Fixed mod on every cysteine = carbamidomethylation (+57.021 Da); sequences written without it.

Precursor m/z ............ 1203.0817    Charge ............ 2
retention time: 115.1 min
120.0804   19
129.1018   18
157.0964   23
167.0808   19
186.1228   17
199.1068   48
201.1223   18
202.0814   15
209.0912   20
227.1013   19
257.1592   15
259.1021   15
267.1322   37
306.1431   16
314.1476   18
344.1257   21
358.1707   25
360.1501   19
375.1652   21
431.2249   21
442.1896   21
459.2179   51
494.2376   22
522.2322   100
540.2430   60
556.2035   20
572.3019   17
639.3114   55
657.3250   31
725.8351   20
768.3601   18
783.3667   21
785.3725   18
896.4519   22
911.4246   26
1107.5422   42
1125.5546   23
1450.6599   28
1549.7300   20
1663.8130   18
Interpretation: EPPSFVQKPDPMDVLTGSNVTF (0.60)
Explained peaks:
* 267.13 = y2
* 227.10 = b2
* 657.33 = b6
* 785.37 = b7
* 1125.55 = b10
* 209.09 = b2-H2O
* 306.14 = b3-H2O
* 540.24 = b5-H2O
* 639.31 = b6-H2O
* 768.36 = b7-NH3
* 896.45 = b8-NH3
* 1107.54 = b10-H2O
* 1450.66 = b13-H2O
* 725.84 = b13-H2O++
* 1549.73 = b14-H2O
* 1663.81 = b15-NH3
* 911.42 = b17-NH3++
* 199.11 = a2
* 201.12 = int. VT
* 202.08 = int. SN
* 257.16 = int. QK
* 259.10 = int. GSN
* 344.13 = int. DPM
* 358.17 = int. GSNV
* 360.15 = int. TGSN
* 431.22 = int. PSFV
* 556.20 = int. PDPMD
* 120.08 = imm. F

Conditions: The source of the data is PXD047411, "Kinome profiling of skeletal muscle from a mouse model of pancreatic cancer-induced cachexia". Organism: Mus musculus. Sample conditions: strain: C57BL/6J; material: quadriceps muscle; extract: multiplexed kinase inhibitor bead enrichment. The proteins underwent trypsin digestion. The spectra come from Q Exactive HF, and fragmentation was by HCD.